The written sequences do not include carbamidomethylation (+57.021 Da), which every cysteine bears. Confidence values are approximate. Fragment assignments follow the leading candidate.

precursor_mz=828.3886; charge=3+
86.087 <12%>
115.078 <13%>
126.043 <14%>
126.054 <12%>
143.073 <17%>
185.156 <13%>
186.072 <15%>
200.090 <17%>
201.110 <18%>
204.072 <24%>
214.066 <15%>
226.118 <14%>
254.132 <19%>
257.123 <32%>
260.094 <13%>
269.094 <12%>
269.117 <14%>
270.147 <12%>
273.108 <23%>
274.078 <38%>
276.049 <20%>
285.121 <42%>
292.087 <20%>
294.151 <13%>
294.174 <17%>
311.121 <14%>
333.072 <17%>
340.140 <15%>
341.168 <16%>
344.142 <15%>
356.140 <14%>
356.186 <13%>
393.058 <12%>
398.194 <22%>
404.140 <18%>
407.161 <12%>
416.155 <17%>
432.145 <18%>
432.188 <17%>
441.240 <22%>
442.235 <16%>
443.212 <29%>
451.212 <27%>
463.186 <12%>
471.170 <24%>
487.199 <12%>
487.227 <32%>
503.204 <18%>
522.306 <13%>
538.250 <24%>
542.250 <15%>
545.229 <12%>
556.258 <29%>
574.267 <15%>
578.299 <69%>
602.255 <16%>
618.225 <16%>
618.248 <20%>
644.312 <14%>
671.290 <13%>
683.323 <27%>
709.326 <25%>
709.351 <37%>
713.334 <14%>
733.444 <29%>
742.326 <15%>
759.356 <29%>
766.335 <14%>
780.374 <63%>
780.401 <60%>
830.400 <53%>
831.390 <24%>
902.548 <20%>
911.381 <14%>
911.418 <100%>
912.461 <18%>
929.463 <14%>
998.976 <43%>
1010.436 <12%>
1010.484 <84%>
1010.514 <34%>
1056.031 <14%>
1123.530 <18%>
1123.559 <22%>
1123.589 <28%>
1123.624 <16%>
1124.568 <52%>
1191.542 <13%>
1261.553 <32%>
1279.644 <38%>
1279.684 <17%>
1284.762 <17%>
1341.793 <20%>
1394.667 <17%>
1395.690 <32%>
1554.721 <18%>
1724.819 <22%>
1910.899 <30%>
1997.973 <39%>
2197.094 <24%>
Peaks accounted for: 269.12 [b_4-H2O], 294.17 [y_2], 356.14 [b_5-H2O], 441.24 [y_3], 487.23 [b_6], 556.26 [b_7-H2O], 574.27 [b_7], 578.30 [y_4], 742.33 [b_9-NH3], 759.36 [b_9], 830.40 [b_10], 831.39 [b_10 isotope], 998.98 [y_18++], 1724.82 [y_15], 2197.09 [y_20]
Hits: {"AAGSSLSGQAICDGVLVM[Oxidation]ATHFFK": "90%"}
Modified residues: oxidation on M18 | Calculated mass: 2482.1985 Da | Mass error: -21.9 ppm | Bonds covered: 8 of 23 | Measured neutral mass: 2482.144 Da

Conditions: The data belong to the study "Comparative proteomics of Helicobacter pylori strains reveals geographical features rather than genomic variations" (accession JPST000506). Recorded for this sample: organism: Helicobacter pylori. The digestion used trypsin.